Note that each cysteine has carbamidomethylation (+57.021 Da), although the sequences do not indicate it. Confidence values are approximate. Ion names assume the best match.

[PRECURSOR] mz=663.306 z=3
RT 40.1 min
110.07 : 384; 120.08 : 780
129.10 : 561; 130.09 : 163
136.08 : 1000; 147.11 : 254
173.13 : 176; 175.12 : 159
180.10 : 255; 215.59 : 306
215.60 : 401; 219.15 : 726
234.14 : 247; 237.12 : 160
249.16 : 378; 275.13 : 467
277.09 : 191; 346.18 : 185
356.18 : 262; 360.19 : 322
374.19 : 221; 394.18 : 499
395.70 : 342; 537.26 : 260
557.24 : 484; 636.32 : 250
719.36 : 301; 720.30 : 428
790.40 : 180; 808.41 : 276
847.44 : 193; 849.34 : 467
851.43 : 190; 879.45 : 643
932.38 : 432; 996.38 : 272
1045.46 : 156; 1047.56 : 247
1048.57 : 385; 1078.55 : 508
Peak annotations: {"imm H": 110.07, "y(1)-H2O": 129.10, "y(1)-NH3": 130.09, "imm Y": 136.08, "y(1)": 147.11, "y(2)": 234.14, "b(2)": 275.13, "int. M(ox)E": 277.09, "b(3)-H2O": 356.18, "b(6)-H2O 2+": 360.19, "b(3)": 374.19, "y(3)": 394.18, "b(7)-H2O 2+": 395.70, "b(4)": 537.26, "y(4)": 557.24, "b(5)": 636.32, "b(6)-H2O": 719.36, "y(5)": 720.30, "b(7)-H2O": 790.40, "b(7)": 808.41, "y(6)": 849.34, "b(8)": 879.45, "y(7)-CH4SO": 932.38, "y(7)": 996.38, "y(8)-CH4SO": 1045.46}
Likeliest peptide: HHVYVTAALM(ox)EYYCSK
Match probability: 0.99
Competing matches: nothing close
Mods: oxidation on M10 | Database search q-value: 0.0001

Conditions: Enzyme used for proteolysis: trypsin. Ion dissociation was performed by HCD.